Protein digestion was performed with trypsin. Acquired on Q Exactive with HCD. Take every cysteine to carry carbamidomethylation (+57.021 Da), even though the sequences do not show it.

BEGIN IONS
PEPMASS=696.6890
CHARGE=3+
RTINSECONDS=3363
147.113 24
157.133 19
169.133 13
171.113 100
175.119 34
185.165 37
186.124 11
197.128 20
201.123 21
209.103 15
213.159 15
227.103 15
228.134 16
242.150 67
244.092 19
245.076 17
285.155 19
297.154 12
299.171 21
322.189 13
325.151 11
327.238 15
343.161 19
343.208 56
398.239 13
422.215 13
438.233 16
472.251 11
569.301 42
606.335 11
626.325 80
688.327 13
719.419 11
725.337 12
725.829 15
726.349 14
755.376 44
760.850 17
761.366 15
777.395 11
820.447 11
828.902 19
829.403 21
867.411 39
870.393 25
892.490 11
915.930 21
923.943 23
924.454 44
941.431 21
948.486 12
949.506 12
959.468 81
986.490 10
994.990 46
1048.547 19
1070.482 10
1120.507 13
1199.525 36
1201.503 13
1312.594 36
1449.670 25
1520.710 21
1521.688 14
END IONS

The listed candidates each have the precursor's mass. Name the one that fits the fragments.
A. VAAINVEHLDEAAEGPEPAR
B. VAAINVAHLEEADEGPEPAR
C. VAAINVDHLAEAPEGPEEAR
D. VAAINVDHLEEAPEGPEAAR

B - VAAINVAHLEEADEGPEPAR. b and y ions matched: 15 for A, 22 for B, 10 for C and 10 for D.

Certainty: 99%
Peaks accounted for: b2 (171.113) | y1 (175.119) | internal-AH (209.103) | internal-PE (227.103) | internal-IN (228.134) | b3 (242.150) | internal-DE (245.076) | y5++ (285.155) | internal-AIN (299.171) | internal-AHL (322.189) | y3 (343.208) | internal-AINV (398.239) | internal-NVAH (422.215) | y4 (472.251) | y5 (569.301) | y6 (626.325) | y13++ (725.337) | y7 (755.376) | y14++ (760.850) | y16++ (867.411) | y8 (870.393) | y17++ (923.943) | y9 (941.431) | y18++ (959.468) | y19-NH3++ (986.490) | y19++ (994.990) | y10 (1070.482) | y11 (1199.525) | y12 (1312.594) | y13 (1449.670) | y14 (1520.710)